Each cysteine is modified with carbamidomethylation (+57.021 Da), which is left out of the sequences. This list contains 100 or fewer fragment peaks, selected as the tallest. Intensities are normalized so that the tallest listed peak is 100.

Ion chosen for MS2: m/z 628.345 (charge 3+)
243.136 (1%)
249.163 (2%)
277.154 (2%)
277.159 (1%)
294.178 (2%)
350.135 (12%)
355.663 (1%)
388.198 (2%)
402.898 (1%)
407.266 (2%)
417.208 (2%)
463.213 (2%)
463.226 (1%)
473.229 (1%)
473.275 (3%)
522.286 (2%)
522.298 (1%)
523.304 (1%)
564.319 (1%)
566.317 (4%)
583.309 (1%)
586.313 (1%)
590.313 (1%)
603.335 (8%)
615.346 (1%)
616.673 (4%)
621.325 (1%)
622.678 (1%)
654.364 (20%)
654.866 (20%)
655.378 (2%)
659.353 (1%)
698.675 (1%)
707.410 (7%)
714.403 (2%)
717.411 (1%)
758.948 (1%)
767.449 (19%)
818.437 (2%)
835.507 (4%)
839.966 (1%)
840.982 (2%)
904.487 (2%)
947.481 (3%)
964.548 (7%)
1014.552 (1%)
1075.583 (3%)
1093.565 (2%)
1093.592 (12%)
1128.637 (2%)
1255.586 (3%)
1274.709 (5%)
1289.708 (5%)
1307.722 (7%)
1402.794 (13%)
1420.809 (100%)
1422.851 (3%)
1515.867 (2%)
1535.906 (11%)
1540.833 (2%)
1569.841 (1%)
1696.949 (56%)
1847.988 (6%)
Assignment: GEYIITIEEKGKDIFK (very strong)
Modified residues: none; Molecular formula: C87H139N19O27; Calculated mass: 1882.0088 Da; Explained intensity: 74%; From protein: T9SS C-terminal target domain-containing protein (D1632_17430, A0A3M7L5T4); Position in protein: 947-962; Taxon: Chryseobacterium nematophagum; Neutral mass: 1882.013 Da; Stretches of unproven order: G1-E2, T6-I7, G11-K12, I14-K16
Assigned peaks: 1420.809 y12+; 1696.949 y14+; 654.866 y11++ isotope; 654.364 y11++; 767.449 y13++; 1402.794 y12-H2O+; 350.135 b3+; 1093.592 y9+; 1307.722 y11+; 707.410 y6+; 964.548 y8+; 1289.708 y11-H2O+; 835.507 y7+; 1075.583 y9-H2O+; 407.266 y3+; 277.154 y2-NH3+; 243.136 int IE; 473.229 int TIEE; 522.298 y4+

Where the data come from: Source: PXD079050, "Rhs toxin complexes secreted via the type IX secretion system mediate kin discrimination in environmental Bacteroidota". The material is from Chryseobacterium nematophagum. The sample: material: culture supernatant (secreted proteins); genotype: wild type; time: overnight culture; extract: TCA precipitation. The digesting enzyme was trypsin. MS used: timsTOF HT.